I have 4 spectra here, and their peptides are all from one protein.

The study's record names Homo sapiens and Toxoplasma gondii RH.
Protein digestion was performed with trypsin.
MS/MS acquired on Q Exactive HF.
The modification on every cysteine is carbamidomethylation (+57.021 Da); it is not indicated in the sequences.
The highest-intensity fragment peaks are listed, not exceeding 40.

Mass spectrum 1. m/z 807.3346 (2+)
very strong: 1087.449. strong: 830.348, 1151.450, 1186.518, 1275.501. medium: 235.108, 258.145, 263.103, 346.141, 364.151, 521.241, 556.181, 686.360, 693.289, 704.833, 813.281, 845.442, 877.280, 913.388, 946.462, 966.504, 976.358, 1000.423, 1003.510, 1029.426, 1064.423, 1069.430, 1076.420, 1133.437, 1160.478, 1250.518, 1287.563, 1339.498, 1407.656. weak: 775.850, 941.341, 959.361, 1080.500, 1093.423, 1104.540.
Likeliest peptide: DFTVSSM[+15.9949]HGDMDQK - 99%
Assigned peaks:
* 235.108 = a2
* 258.145 = y2-NH3
* 263.103 = b2
* 346.141 = b3-H2O
* 364.151 = b3
* 521.241 = y4
* 693.289 = y6
* 830.348 = y7
* 913.388 = y8-CH4SO
* 1000.423 = y9-CH4SO
* 1029.426 = b10-CH4SO
* 1064.423 = y9
* 1087.449 = y10-CH4SO
* 1093.423 = b10
* 1133.437 = y10-H2O
* 1151.450 = y10
* 1160.478 = b11-CH4SO
* 1186.518 = y11-CH4SO
* 1250.518 = y11
* 1275.501 = b12-CH4SO
* 1287.563 = y12-CH4SO
* 1339.498 = b12

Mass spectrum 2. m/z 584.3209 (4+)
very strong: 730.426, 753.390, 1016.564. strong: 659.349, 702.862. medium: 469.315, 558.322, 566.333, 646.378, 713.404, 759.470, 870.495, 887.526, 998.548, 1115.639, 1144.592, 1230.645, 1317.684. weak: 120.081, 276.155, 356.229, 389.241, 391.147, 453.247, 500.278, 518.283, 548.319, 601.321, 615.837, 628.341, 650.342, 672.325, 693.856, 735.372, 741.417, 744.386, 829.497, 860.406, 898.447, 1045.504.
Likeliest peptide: KGVAINFVTSSDVEQLKEIEK - 99%
Assigned peaks:
* 120.081 = imm F
* 276.155 = y2
* 356.229 = b4
* 389.241 = y3
* 391.147 = int. TSSD
* 469.315 = b5
* 500.278 = y4-H2O
* 518.283 = y4
* 558.322 = y9++
* 566.333 = b6-NH3
* 601.321 = b12-H2O++
* 615.837 = y10++
* 646.378 = y5
* 650.342 = y11-H2O++
* 659.349 = y11++
* 693.856 = y12-H2O++
* 702.862 = y12++
* 713.404 = b7-NH3
* 730.426 = b7
* 744.386 = y13-H2O++
* 753.390 = y13++
* 759.470 = y6
* 829.497 = b8
* 870.495 = y7-NH3
* 887.526 = y7
* 998.548 = y8-H2O
* 1016.564 = y8
* 1115.639 = y9
* 1230.645 = y10
* 1317.684 = y11

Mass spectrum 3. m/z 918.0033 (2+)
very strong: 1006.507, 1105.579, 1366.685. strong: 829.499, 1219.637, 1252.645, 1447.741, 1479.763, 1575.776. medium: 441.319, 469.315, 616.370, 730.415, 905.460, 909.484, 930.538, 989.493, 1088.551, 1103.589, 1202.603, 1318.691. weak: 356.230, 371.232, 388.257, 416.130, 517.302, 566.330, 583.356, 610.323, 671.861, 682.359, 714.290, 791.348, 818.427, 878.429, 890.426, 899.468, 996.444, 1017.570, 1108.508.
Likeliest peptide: KGVAINFVTSSDVEQLK - 99%
Assigned peaks:
* 356.230 = b4
* 371.232 = y3-NH3
* 388.257 = y3
* 441.319 = a5
* 469.315 = b5
* 517.302 = y4
* 566.330 = b6-NH3
* 583.356 = b6
* 610.323 = b12++
* 616.370 = y5
* 730.415 = b7
* 818.427 = y7
* 829.499 = b8
* 905.460 = y8
* 909.484 = p-NH3++
* 930.538 = b9
* 989.493 = y9-NH3
* 1006.507 = y9
* 1017.570 = b10
* 1088.551 = y10-NH3
* 1105.579 = y10
* 1202.603 = b12-NH3
* 1219.637 = b12
* 1252.645 = y11
* 1318.691 = b13
* 1366.685 = y12
* 1447.741 = b14
* 1479.763 = y13
* 1575.776 = b15

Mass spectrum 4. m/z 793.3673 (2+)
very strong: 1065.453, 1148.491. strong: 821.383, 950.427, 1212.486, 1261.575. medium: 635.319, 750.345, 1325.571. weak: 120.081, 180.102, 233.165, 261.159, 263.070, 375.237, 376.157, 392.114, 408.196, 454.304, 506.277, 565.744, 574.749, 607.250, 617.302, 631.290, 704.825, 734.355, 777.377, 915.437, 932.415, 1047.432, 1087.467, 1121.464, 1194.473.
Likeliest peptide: LFIM[+15.9949]DEADEMLSR - 99%
Assigned peaks:
* 120.081 = imm F
* 233.165 = a2
* 261.159 = b2
* 263.070 = int. M[+15.9949]D
* 375.237 = y3
* 392.114 = int. M[+15.9949]DE
* 408.196 = int. FIM[+15.9949]
* 506.277 = y4
* 617.302 = y5-H2O
* 635.319 = y5
* 750.345 = y6
* 821.383 = y7
* 932.415 = y8-H2O
* 950.427 = y8
* 1065.453 = y9
* 1148.491 = y10-CH4SO
* 1194.473 = y10-H2O
* 1212.486 = y10
* 1261.575 = y11-CH4SO
* 1325.571 = y11

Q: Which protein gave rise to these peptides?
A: RNA helicase (BN1205_001330, A0A0F7VFL4, Toxoplasma gondii).

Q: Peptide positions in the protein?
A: LFIMDEADEMLSR (184-196), DFTVSSMHGDMDQK (302-315), KGVAINFVTSSDVEQLK (375-391), KGVAINFVTSSDVEQLKEIEK (375-395).

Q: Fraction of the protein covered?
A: They cover 48 of 412 residues (12%).